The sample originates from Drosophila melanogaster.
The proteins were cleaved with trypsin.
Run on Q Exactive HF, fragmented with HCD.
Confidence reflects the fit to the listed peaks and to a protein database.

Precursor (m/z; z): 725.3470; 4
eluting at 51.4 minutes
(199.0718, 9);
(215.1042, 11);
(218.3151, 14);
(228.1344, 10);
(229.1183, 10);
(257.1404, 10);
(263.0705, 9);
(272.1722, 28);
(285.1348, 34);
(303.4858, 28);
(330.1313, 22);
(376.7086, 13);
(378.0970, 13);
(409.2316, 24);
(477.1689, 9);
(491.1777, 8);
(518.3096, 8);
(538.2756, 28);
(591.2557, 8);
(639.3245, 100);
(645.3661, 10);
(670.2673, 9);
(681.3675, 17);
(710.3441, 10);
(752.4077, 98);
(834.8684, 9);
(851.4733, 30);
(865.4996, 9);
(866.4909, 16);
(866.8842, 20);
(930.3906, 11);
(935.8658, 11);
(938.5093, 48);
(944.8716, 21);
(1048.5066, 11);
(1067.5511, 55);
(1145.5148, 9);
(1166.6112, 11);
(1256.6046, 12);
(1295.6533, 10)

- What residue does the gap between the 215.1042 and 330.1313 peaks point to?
  The gap is 115.0271, which matches aspartate (D), residue mass 115.0269.

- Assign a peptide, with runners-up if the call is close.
  VDDM(+15.99)LNVSGHLM(+15.99)STAEVESVLTEHPR - secure

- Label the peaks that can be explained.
  - b2, 215.1042
- internal-LN, 228.1344
- internal-EV, 229.1183
- internal-DM(+15.99), 263.0705
- y2, 272.1722
- b3, 330.1313
- y6²⁺, 376.7086
- internal-DDM(+15.99), 378.0970
- y3, 409.2316
- b4, 477.1689
- y4, 538.2756
- y5, 639.3245
- y6, 752.4077
- y7, 851.4733
- b16²⁺, 866.8842
- b9-NH3, 930.3906
- y8, 938.5093
- y19²⁺, 1048.5066
- y9, 1067.5511
- y10, 1166.6112
- y11, 1295.6533

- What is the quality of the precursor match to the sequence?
  That is an error of +1.9 ppm, since the calculated m/z is 725.3457.